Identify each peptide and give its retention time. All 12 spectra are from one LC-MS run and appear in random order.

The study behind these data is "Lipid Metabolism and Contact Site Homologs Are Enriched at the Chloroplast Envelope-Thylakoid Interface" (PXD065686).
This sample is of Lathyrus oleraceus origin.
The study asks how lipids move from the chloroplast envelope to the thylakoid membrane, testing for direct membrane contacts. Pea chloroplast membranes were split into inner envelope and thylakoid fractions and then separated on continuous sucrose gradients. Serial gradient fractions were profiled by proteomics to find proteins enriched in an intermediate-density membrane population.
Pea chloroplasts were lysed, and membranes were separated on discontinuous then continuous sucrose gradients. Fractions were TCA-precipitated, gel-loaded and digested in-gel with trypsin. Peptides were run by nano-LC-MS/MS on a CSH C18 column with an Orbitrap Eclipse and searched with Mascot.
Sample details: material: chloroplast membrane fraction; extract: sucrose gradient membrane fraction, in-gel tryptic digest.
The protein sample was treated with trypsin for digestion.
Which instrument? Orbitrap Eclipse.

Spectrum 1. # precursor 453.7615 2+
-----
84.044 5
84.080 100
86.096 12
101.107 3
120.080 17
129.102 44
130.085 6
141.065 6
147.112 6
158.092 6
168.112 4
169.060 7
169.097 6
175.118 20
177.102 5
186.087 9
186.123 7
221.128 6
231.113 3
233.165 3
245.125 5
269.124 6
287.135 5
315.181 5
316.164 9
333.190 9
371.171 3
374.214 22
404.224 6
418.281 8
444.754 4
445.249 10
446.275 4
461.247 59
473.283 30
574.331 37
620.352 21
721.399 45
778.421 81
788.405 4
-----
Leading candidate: KGFIGAASR
Assignment confidence: 0.99
Next best: -
Assigned peaks: imm K-NH3 at 84.08, imm L/I at 86.10, a1 at 101.11, imm F at 120.08, y1-NH3 at 158.09, b2-H2O at 168.11, b2-NH3 at 169.10, y1 at 175.12, b2 at 186.12, y2-NH3 at 245.13, b3-H2O at 315.18, b3-NH3 at 316.16, b3 at 333.19, y4 at 404.22, a4 at 418.28, precursor-H2O++ at 444.75, precursor-NH3++ at 445.25, b4 at 446.28, y5 at 461.25, b6 at 574.33, y7 at 721.40, y8 at 778.42
Apparently also in the isolation window: ANTFVAQR [z=2] - b2 at 186.09, b3 at 287.14, y3 at 374.21, y4 at 473.28, y5 at 620.35
RT: 17.4 min

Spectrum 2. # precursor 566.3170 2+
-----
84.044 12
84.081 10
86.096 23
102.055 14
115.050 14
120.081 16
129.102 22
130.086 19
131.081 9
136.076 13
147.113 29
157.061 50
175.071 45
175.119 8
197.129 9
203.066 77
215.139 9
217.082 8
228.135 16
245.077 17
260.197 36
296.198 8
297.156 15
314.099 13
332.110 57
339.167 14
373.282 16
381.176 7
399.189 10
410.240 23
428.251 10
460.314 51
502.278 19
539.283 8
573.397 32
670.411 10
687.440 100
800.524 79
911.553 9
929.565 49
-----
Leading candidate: SDELNLSILK
Assignment confidence: 0.99
Next best: -
Assigned peaks: imm E-H2O at 84.04, imm K-NH3 at 84.08, imm L/I at 86.10, imm E at 102.06, y1-H2O at 129.10, y1-NH3 at 130.09, y1 at 147.11, a2 at 175.07, b2 at 203.07, internal DE-CO at 217.08, internal LN at 228.14, internal DE at 245.08, y2 at 260.20, b3-H2O at 314.10, b3 at 332.11, y3 at 373.28, internal LNLS at 428.25, y4 at 460.31, y5 at 573.40, y6-NH3 at 670.41, y6 at 687.44, y7 at 800.52, y8-H2O at 911.55, y8 at 929.57
RT: 76.1 min

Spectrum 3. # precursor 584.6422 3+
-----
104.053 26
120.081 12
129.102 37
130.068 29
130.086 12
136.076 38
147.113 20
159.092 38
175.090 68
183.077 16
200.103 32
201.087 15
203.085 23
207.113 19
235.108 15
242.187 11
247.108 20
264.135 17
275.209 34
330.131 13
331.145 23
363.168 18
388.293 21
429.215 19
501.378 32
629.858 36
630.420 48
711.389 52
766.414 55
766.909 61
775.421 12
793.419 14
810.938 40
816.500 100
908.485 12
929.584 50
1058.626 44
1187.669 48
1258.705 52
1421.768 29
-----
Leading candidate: MAQYAEELWELLKK
Assignment confidence: 0.99
Next best: -
Assigned peaks: imm M at 104.05, y1-H2O at 129.10, y1-NH3 at 130.09, imm Y at 136.08, y1 at 147.11, imm W at 159.09, a2 at 175.09, internal AE-H2O at 183.08, internal AQ at 200.10, internal AE at 201.09, b2 at 203.09, internal YA-CO at 207.11, internal YA at 235.11, internal LK at 242.19, y2 at 275.21, internal AEE at 330.13, b3 at 331.15, internal AQY at 363.17, y3 at 388.29, internal ELW at 429.22, y4 at 501.38, y10++ at 629.86, y5 at 630.42, y11++ at 711.39, y12-H2O++ at 766.41, y12-NH3++ at 766.91, y12++ at 775.42, y13++ at 810.94, y6 at 816.50, y7 at 929.58, y8 at 1058.63, y9 at 1187.67, y10 at 1258.71, y11 at 1421.77
RT: 99.0 min

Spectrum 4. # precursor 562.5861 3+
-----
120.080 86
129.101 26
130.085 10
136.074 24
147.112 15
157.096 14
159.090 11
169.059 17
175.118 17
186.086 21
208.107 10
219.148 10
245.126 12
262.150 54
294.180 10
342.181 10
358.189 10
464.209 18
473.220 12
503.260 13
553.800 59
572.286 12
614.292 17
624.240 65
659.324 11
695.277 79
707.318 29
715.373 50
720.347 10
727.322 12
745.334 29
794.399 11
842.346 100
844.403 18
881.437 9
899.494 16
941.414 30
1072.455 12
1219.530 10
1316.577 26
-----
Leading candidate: GQSPPFMVFAC[Carbamidomethyl]SDSR
Assignment confidence: 0.99
Next best: -
Assigned peaks: imm F at 120.08, b2-NH3 at 169.06, y1 at 175.12, b2 at 186.09, a3 at 245.13, y2 at 262.15, internal PPF at 342.18, y4 at 464.21, internal PPFM at 473.22, internal PPFMV at 572.29, b6 at 614.29, y5 at 624.24, y6 at 695.28, y12++ at 707.32, b7-H2O at 727.32, b7 at 745.33, y7 at 842.35, b8 at 844.40, y8 at 941.41, y9 at 1072.46, y10 at 1219.53, y11 at 1316.58
RT: 80.3 min

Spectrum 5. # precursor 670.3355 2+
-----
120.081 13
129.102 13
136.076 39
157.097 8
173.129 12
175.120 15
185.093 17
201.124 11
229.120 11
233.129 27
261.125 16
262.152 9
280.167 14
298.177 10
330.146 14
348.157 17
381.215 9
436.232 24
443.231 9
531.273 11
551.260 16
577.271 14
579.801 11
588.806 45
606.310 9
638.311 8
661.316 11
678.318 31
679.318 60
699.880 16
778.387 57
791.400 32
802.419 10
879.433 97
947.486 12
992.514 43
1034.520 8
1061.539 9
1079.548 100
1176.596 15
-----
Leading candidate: YPSLTVQDNFR
Assignment confidence: 0.99
Next best: -
Assigned peaks: imm F at 120.08, imm Y at 136.08, internal PS-CO at 157.10, internal SL-CO at 173.13, y1 at 175.12, internal PS at 185.09, internal SL at 201.12, a2 at 233.13, b2 at 261.13, internal PSL-H2O at 280.17, internal PSL at 298.18, b3-H2O at 330.15, b3 at 348.16, y3 at 436.23, b4-H2O at 443.23, y9-H2O++ at 531.27, y4 at 551.26, y10-H2O++ at 579.80, y10++ at 588.81, y5 at 679.32, y6 at 778.39, y7 at 879.43, y8 at 992.51, y9-H2O at 1061.54, y9 at 1079.55, y10 at 1176.60
RT: 64.4 min

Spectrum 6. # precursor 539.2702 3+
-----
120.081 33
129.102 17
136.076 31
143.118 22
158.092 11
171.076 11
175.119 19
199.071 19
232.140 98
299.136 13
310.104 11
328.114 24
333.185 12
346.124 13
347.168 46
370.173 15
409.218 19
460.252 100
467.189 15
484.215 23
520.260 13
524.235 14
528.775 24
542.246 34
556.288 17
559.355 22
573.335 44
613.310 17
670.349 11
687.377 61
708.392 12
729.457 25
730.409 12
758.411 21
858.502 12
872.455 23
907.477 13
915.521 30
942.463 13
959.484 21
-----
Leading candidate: ESELTPSNANILDGR
Assignment confidence: 0.99
Next best: -
Assigned peaks: y1-NH3 at 158.09, y1 at 175.12, b2-H2O at 199.07, y2 at 232.14, internal PSN at 299.14, b3-H2O at 328.11, b3 at 346.12, y3 at 347.17, internal PSNA at 370.17, y4 at 460.25, internal PSNAN at 484.22, y10-NH3++ at 520.26, y10++ at 528.78, b5-H2O at 542.25, y5 at 573.34, y6-NH3 at 670.35, y6 at 687.38, y7 at 758.41, y8 at 872.46, y9-NH3 at 942.46, y9 at 959.48
Apparently also in the isolation window: YGEGLLLGTR [z=2] - y5 at 559.36, y7 at 729.46, y8 at 858.50, y9 at 915.52
RT: 60.8 min

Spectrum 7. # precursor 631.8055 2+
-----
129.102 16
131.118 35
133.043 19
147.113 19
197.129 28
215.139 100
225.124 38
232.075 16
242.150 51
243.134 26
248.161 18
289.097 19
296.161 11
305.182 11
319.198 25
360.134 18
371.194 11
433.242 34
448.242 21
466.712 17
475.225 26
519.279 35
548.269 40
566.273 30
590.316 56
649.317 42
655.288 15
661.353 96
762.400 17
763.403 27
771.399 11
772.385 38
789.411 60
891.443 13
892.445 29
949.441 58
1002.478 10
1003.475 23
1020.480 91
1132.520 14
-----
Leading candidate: ELAC[Carbamidomethyl]QAAAEATK
Assignment confidence: 0.99
Next best: -
Assigned peaks: y1-H2O at 129.10, imm C(cam) at 133.04, y1 at 147.11, a2 at 215.14, b2-H2O at 225.12, internal AC[Carbamidomethyl] at 232.08, b2 at 243.13, y2 at 248.16, internal C[Carbamidomethyl]Q at 289.10, b3-H2O at 296.16, y3 at 319.20, internal AC[Carbamidomethyl]Q at 360.13, y4 at 448.24, y9-NH3++ at 466.71, y9++ at 475.23, y5 at 519.28, y6 at 590.32, b6-H2O at 655.29, y7 at 661.35, y8-H2O at 771.40, y8-NH3 at 772.39, y8 at 789.41, y9 at 949.44, y10-H2O at 1002.48, y10 at 1020.48
RT: 25.3 min

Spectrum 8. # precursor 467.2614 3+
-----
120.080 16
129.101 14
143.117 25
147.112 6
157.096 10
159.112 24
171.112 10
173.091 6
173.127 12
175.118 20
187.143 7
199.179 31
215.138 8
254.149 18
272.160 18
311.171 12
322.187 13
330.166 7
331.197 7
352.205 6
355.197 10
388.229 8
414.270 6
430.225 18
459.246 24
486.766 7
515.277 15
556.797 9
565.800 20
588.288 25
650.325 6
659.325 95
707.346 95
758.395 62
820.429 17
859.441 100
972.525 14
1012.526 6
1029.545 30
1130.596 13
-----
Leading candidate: VGLTGLTVAEHFR
Assignment confidence: 0.99
Next best: -
Assigned peaks: imm F at 120.08, a2 at 129.10, internal GL-CO at 143.12, b2 at 157.10, internal GL at 171.11, y1 at 175.12, internal LT-CO at 187.14, internal LT at 215.14, internal GLT-H2O at 254.15, internal GLT at 272.16, y2 at 322.19, y5++ at 330.17, y7++ at 430.23, y3 at 459.25, y8++ at 486.77, y9++ at 515.28, y10-H2O++ at 556.80, y10++ at 565.80, y4 at 588.29, y5 at 659.33, y6 at 758.40, y7 at 859.44, y8 at 972.53, y9-NH3 at 1012.53, y9 at 1029.55, y10 at 1130.60
RT: 68.0 min

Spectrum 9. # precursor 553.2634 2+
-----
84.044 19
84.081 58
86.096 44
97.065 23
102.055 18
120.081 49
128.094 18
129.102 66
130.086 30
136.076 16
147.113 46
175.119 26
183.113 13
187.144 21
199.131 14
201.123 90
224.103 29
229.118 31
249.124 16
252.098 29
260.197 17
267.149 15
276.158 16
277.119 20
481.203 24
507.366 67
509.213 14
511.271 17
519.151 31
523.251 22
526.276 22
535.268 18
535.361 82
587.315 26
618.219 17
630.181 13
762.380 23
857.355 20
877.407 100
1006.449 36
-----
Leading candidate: VEDC[Carbamidomethyl]NEVIK
Assignment confidence: 0.99
Next best: -
Assigned peaks: imm E-H2O at 84.04, imm K-NH3 at 84.08, imm L/I at 86.10, imm E at 102.06, y1-H2O at 129.10, y1-NH3 at 130.09, y1 at 147.11, a2 at 201.12, b2 at 229.12, y2 at 260.20, internal EDC[Carbamidomethyl]N at 519.15, b5 at 618.22, y6 at 762.38, y7 at 877.41, y8 at 1006.45
RT: 19.7 min

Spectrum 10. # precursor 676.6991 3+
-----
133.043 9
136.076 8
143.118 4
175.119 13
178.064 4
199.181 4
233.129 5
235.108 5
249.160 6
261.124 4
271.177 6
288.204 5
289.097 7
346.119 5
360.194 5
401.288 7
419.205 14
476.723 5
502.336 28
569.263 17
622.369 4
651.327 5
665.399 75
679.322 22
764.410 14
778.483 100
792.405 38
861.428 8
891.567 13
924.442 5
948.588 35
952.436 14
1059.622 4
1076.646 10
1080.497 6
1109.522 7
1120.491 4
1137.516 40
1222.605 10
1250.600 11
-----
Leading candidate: DFRPYLC[Carbamidomethyl]QGIIYTLLR
Assignment confidence: 0.99
Next best: -
Assigned peaks: imm C(cam) at 133.04, imm Y at 136.08, y1 at 175.12, internal PY-CO at 233.13, a2 at 235.11, internal PY at 261.12, y2-NH3 at 271.18, y2 at 288.20, internal C[Carbamidomethyl]Q at 289.10, internal C[Carbamidomethyl]QG at 346.12, y3 at 401.29, b3 at 419.21, b7++ at 476.72, y4 at 502.34, b9++ at 569.26, a5 at 651.33, y5 at 665.40, b5 at 679.32, a6 at 764.41, y6 at 778.48, b6 at 792.41, y7 at 891.57, a7 at 924.44, y8 at 948.59, b7 at 952.44, y9-NH3 at 1059.62, y9 at 1076.65, b8 at 1080.50, a9 at 1109.52, b9-NH3 at 1120.49, b9 at 1137.52, a10 at 1222.61, b10 at 1250.60
RT: 111.8 min

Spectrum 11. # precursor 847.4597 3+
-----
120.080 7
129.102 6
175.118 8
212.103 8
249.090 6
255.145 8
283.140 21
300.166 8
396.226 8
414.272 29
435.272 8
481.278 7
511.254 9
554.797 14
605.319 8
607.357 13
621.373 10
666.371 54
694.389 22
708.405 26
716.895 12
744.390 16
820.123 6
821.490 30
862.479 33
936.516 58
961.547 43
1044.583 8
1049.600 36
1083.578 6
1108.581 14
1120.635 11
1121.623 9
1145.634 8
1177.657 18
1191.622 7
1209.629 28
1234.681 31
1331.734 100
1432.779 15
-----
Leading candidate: KGNPPISPAVM[Oxidation]TPGGAIDLSSVLFR
Assignment confidence: 0.99
Next best: -
Assigned peaks: imm F at 120.08, y1 at 175.12, internal NP at 212.10, internal M[Oxidation]T at 249.09, b3-NH3 at 283.14, b3 at 300.17, b8++ at 396.23, y3 at 435.27, b10++ at 481.28, internal PGGAID at 511.25, b11++ at 554.80, b12++ at 605.32, b6 at 607.36, y5 at 621.37, y13++ at 666.37, b7 at 694.39, y6 at 708.41, y14++ at 716.90, y7 at 821.49, b9 at 862.48, y8 at 936.52, b10 at 961.55, b11-CH4SO at 1044.58, y9 at 1049.60, b11 at 1108.58, y10 at 1120.64, b12-CH4SO at 1145.63, y11 at 1177.66, b12-H2O at 1191.62, b12 at 1209.63, y12 at 1234.68, y13 at 1331.73, y14 at 1432.78
RT: 96.5 min

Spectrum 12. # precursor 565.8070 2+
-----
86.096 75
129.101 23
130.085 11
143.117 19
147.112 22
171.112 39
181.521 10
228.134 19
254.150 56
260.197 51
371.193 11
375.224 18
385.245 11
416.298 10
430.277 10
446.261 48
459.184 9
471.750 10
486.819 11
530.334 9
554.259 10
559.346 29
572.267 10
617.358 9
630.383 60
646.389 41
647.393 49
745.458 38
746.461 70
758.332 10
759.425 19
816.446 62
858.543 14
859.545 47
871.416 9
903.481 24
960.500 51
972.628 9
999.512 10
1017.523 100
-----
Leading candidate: LGGSGEAIADLK
Assignment confidence: 0.99
Next best: -
Assigned peaks: imm L/I at 86.10, y1-H2O at 129.10, y1-NH3 at 130.09, a2 at 143.12, y1 at 147.11, b2 at 171.11, b3 at 228.13, y2 at 260.20, internal GEAI at 371.19, y3 at 375.22, y4 at 446.26, y10-H2O++ at 471.75, b7-H2O at 554.26, y5 at 559.35, b7 at 572.27, y6 at 630.38, y7 at 759.43, y8 at 816.45, b10 at 871.42, y9 at 903.48, y10 at 960.50, y11-H2O at 999.51, y11 at 1017.52
Apparently also in the isolation window: ASLLVTELRK [z=2] - b4 at 385.25, y3 at 416.30, y5 at 646.39, y6 at 745.46, y7 at 858.54
RT: 44.5 min